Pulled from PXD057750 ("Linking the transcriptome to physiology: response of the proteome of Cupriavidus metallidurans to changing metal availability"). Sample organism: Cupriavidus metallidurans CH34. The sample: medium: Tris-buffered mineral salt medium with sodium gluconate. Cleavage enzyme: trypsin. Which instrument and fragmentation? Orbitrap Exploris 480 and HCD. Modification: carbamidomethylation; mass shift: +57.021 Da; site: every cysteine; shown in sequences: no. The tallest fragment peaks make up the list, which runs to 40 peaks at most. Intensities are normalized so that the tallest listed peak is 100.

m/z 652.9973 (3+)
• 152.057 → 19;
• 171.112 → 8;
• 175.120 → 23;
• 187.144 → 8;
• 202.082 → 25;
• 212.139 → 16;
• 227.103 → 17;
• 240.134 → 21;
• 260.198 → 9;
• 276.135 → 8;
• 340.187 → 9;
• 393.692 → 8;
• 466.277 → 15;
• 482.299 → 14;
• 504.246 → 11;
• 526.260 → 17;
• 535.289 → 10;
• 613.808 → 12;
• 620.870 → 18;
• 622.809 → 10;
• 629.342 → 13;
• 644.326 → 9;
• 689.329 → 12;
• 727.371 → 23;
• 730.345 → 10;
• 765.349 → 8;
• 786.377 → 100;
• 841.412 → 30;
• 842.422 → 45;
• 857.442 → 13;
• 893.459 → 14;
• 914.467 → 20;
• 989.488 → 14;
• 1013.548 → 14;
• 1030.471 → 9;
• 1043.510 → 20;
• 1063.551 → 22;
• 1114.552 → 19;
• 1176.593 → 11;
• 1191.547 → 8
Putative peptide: M(ox)KLDPELAEKPYYSTR (0.99)
Modified residues: oxidation on M1
Precursor error: +1.9 ppm
Intensity explained: 50%
Protein's organism: Cupriavidus metallidurans
Order taken from the database: M1-K2, L3-D4, P5-E6, Y13-S14
Fragment matches: y1 = 175.120 | y4 = 526.260 | y5 = 689.329 | y6 = 786.377 | y6^2 = 393.692 | y9 = 1114.552 | y12^2 = 727.371 | b2 = 276.135 | b4 = 504.246 | b6 = 730.345 | b8 = 914.467 | b9 = 1043.510 | b14^2 = 841.412 | b2-64 = 212.139 | internal-PE = 227.103 | internal-PEL = 340.187